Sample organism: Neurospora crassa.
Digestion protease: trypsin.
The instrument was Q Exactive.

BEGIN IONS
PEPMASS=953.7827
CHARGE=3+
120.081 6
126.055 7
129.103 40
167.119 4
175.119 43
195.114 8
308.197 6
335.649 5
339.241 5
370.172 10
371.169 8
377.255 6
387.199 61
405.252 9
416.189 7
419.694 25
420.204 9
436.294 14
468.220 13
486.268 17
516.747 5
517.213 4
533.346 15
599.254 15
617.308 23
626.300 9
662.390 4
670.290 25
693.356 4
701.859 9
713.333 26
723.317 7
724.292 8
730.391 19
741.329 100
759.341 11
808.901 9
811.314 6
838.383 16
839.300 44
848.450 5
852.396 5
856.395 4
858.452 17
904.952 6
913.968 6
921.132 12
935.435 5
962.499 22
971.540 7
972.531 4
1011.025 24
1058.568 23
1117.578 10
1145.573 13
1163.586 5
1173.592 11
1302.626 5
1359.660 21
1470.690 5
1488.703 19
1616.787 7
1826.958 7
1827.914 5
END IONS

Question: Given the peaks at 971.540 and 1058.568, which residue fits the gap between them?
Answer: Measured gap 87.028 versus residue mass 87.032: a match to serine (S).

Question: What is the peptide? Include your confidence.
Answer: DSGRGGS(+79.97)AAPPPLKEGEDSLQIMVPDR (probable)

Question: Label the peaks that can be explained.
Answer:
167.119	PP-CO internal
175.119	y1
195.114	PP internal
308.197	PPL internal
335.649	b8-H3PO4^2
339.241	PLK internal
370.172	y3-NH3
371.169	b9-H3PO4^2
387.199	y3
405.252	PPPL internal
416.189	b4
419.694	b10-H3PO4^2
436.294	PPLK internal
468.220	b11-H3PO4^2
486.268	y4
516.747	b12-H3PO4^2
517.213	b11^2
533.346	PPPLK internal
599.254	b7-H3PO4
617.308	y5
662.390	PPPLKE internal
670.290	b8-H3PO4
701.859	b15-H3PO4^2
730.391	y6
741.329	b9-H3PO4
808.901	y14^2
811.314	a9
838.383	b10-H3PO4
839.300	b9
852.396	b18-H3PO4^2
858.452	y7
913.968	y16^2
921.132	precursor-H3PO4^3
935.435	b11-H3PO4
962.499	y17^2
971.540	y8
1011.025	y18^2
1058.568	y9
1145.573	b13-H3PO4
1173.592	y10
1302.626	y11
1359.660	y12
1470.690	y13-H2O
1488.703	y13
1616.787	y14

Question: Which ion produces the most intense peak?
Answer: Ion: b9-H3PO4. m/z: 741.329. Corresponds to the first 9 residues (DSGRGGSAA), charge 1+ after loss of phosphoric acid.

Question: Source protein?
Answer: Far upstream element-binding protein 2 (NCU09352, Q7S2N6), residues 301 to 327.